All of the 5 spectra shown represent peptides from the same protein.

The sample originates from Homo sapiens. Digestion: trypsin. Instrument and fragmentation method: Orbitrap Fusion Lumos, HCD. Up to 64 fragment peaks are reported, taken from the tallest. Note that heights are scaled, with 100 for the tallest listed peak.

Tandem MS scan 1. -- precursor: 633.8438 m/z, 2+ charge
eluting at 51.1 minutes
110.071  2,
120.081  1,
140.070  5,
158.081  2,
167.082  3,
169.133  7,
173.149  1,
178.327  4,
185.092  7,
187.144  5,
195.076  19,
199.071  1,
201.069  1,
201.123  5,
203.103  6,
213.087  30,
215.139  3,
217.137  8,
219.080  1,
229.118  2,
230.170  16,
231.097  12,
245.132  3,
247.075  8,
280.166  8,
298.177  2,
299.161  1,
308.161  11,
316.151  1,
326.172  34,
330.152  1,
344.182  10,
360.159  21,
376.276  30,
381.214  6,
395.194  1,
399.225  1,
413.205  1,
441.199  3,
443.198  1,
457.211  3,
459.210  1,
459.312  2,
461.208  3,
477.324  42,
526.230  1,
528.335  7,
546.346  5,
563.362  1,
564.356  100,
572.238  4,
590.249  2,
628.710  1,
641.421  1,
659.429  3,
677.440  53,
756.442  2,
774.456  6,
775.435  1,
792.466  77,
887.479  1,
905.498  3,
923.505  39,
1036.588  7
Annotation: 187.144: int TL-CO, 201.123: int LS, 203.103: a(2), 213.087: b(2)-H2O, 215.139: int TL, 217.137: int LM-CO, 219.080: int MD-CO, 229.118: int DL, 230.170: tag ion, 231.097: b(2), 245.132: int LM, 247.075: int MD, 316.151: int DLS, 326.172: b(3)-H2O, 344.182: b(3), 360.159: int LMD, 376.276: y(1), 457.211: b(4)-H2O, 459.312: y(2)-H2O, 461.208: int TLMD, 477.324: y(2), 546.346: y(3)-H2O, 564.356: y(3), 572.238: b(5)-H2O, 590.249: b(5), 659.429: y(4)-H2O, 677.440: y(4), 774.456: y(5)-H2O, 775.435: y(5)-NH3, 792.466: y(5), 905.498: y(6)-H2O, 923.505: y(6), 1036.588: y(7)
Top candidate: ETLMDLSTK(tmt)
Match confidence: 99%

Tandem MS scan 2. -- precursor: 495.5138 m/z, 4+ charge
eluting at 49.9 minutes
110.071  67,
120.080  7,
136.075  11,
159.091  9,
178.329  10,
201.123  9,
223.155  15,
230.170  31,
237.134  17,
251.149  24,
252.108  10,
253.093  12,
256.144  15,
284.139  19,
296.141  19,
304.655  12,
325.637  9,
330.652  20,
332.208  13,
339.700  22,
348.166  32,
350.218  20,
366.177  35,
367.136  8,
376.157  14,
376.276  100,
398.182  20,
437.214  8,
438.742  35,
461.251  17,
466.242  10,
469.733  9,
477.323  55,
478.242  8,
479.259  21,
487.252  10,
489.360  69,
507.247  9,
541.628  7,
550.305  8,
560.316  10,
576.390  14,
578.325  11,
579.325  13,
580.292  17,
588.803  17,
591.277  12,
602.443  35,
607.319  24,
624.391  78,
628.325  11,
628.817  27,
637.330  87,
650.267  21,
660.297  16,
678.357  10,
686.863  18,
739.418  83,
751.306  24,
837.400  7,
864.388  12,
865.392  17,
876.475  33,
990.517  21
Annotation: 110.071: imm(H), 120.080: imm(F), 159.091: imm(W), 223.155: int HL-CO, 230.170: tag ion, 237.134: int VH, 251.149: int HL, 252.108: int NH, 253.093: int HD, 256.144: int PW-CO, 284.139: int PW, 348.166: int EVH-H2O, 350.218: int VHL, 366.177: int EVH, 367.136: int NHD, 376.276: y(1), 398.182: int PWN, 437.214: int AEVH, 438.742: y(5)++, 477.323: y(2), 479.259: int EVHL, 487.252: y(6)-NH3++, 541.628: y(11)+++, 579.325: a(6), 580.292: y(7)-NH3++, 588.803: y(7)++, 607.319: b(6), 624.391: y(3), 628.325: y(8)-H2O++, 628.817: y(8)-NH3++, 637.330: y(8)++, 650.267: int PWNHD, 686.863: y(9)++, 739.418: y(4), 876.475: y(5), 990.517: y(6)
Top candidate: GAEVHLVPWNHDFTK(tmt)
Match confidence: 99%

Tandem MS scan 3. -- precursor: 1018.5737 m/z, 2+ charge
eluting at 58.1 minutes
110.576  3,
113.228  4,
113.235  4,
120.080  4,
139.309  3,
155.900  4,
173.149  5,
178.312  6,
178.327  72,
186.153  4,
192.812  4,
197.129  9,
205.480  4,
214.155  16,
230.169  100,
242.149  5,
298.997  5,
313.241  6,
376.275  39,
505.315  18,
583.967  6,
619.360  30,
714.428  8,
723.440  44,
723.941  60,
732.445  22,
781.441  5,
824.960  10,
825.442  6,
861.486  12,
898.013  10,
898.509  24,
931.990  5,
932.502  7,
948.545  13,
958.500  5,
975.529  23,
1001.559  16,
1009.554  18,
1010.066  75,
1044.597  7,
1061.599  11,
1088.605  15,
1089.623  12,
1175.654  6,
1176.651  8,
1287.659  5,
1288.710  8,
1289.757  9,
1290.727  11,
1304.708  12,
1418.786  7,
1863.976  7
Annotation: 120.080: imm(F), 214.155: a(2), 230.169: tag ion, 242.149: b(2), 376.275: y(1), 505.315: y(2), 619.360: y(3), 714.428: y(4)-H2O, 723.440: y(8)++, 723.941: y(8)++ isotope, 732.445: y(4), 861.486: y(5), 898.013: y(11)++, 948.545: b(6), 958.500: y(6)-NH3, 975.529: y(6), 1009.554: parent-H2O++, 1010.066: parent-NH3++, 1044.597: b(7)-NH3, 1061.599: b(7), 1088.605: y(7), 1175.654: b(8), 1176.651: b(8) isotope, 1287.659: b(9)-NH3, 1304.708: b(9)
Top candidate: QLFSDK(tmt)LNEINEK(tmt)
Match confidence: 99%

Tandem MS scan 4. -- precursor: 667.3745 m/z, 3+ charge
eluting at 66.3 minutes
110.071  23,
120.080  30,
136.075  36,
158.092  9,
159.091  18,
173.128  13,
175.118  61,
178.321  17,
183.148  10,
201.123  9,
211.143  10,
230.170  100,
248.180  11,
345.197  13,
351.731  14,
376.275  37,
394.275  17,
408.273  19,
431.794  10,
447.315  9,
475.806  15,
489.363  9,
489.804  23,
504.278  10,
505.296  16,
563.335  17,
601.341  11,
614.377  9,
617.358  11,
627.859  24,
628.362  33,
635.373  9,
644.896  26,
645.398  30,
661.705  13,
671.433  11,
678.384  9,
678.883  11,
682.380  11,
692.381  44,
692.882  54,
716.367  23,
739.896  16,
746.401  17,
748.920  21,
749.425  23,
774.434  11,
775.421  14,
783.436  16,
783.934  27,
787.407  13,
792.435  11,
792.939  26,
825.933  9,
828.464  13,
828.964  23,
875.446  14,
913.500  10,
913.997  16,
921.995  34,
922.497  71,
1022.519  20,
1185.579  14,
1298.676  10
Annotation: 120.080: imm(F), 136.075: imm(Y), 158.092: y(1)-NH3, 175.118: y(1), 230.170: tag ion, 345.197: b(1), 351.731: b(2)++, 408.273: b(3)++, 489.804: b(4)++, 504.278: y(4), 563.335: b(5)++, 617.358: y(5), 627.859: b(6)++, 628.362: b(6)++ isotope, 661.705: parent-NH3+++, 692.381: b(7)++, 692.882: b(7)++ isotope, 746.401: y(6), 748.920: b(8)++, 749.425: b(8)++ isotope, 783.436: b(9)-H2O++, 783.934: b(9)-NH3++, 792.435: b(9)++, 828.464: y(11)++, 828.964: y(11)++ isotope, 875.446: y(7), 913.500: b(11)++, 913.997: b(11)++ isotope, 1022.519: y(8), 1185.579: y(9), 1298.676: y(10)
Top candidate: (tmt)-DK(tmt)LYFEELSLER
Match confidence: 99%

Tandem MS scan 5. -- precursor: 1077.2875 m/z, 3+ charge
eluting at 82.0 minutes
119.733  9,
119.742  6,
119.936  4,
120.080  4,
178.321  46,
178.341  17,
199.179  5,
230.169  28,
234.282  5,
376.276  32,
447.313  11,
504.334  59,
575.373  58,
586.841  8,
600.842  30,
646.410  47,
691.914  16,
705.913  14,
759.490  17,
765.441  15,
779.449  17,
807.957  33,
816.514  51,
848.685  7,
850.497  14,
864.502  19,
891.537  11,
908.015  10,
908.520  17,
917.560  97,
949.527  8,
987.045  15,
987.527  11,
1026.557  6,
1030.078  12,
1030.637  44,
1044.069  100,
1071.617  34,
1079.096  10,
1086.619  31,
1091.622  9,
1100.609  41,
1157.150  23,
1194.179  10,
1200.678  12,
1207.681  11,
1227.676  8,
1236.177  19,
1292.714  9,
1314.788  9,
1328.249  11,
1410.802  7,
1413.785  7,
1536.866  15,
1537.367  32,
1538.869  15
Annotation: 120.080: imm(F), 199.179: a(2), 230.169: tag ion, 376.276: y(1), 447.313: y(2), 504.334: y(3), 575.373: y(4), 600.842: b(8)++, 646.410: y(5), 705.913: b(10)++, 759.490: y(6), 779.449: b(11)++, 807.957: b(12)++, 816.514: y(7), 864.502: b(13)++, 908.015: b(14)++, 908.520: b(14)++ isotope, 917.560: y(8), 949.527: b(15)-H2O++, 987.045: b(16)++, 1030.637: y(9), 1044.069: b(17)++, 1091.622: b(18)-H2O++, 1100.609: b(18)++, 1157.150: b(19)++, 1200.678: b(8), 1207.681: b(20)++, 1227.676: b(21)-NH3++, 1236.177: b(21)++, 1292.714: b(22)++, 1314.788: y(12), 1328.249: b(23)++, 1410.802: b(10)
Top candidate: ILESDRK(tmt)EPLFGISTGNLITGLAAGAK(tmt)
Match confidence: 99%

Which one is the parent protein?
Carbamoyl-phosphate synthase [ammonia], mitochondrial (CPS1, P31327).

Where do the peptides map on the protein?
GAEVHLVPWNHDFTK (239-253), ILESDRKEPLFGISTGNLITGLAAGAK (281-307), QLFSDKLNEINEK (548-560), ETLMDLSTK (604-612), DKLYFEELSLER (1028-1039).

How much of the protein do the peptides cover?
5%, that is 76 of 1500 residues.